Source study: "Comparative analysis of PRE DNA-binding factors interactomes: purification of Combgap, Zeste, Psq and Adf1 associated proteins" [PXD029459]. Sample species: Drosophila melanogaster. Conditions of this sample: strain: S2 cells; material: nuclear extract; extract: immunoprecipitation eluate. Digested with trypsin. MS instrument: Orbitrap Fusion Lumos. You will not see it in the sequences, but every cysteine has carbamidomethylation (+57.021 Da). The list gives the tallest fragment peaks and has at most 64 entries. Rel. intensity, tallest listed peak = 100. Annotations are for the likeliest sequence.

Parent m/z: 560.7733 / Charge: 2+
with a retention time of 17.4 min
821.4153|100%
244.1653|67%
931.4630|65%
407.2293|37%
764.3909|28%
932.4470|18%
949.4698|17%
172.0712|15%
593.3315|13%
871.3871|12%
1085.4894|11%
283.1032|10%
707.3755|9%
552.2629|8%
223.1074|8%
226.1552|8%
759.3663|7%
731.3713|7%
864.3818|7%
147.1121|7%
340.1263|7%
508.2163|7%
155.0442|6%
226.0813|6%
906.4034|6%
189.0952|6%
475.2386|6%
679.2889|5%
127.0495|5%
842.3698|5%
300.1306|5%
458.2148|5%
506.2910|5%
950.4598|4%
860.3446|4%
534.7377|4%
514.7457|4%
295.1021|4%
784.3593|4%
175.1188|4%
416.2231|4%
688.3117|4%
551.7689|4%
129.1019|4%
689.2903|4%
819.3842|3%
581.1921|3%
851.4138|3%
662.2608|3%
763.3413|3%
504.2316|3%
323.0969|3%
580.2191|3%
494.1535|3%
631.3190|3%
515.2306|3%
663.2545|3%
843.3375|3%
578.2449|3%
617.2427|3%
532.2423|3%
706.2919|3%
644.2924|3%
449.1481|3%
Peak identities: [(821.4153, "y8"), (244.1653, "y2"), (931.4630, "y9-H2O"), (407.2293, "y3"), (764.3909, "y7"), (932.4470, "y9-NH3"), (949.4698, "y9"), (172.0712, "b2"), (593.3315, "y5"), (283.1032, "b3-NH3"), (707.3755, "y6"), (552.2629, "p-NH3²⁺"), (226.1552, "y2-H2O"), (147.1121, "y1"), (340.1263, "b4-NH3"), (155.0442, "b2-NH3"), (475.2386, "y9²⁺"), (300.1306, "b3"), (506.2910, "y4"), (860.3446, "b9-NH3"), (551.7689, "p-H2O²⁺"), (129.1019, "y1-H2O")]
Candidate sequences:
- GNQGGNSVYPK (confidence 99%)
Modifications: none; Calculated monoisotopic mass: 1119.5309 Da; Error: +1.0 ppm; Cleavages seen: 9 of 10; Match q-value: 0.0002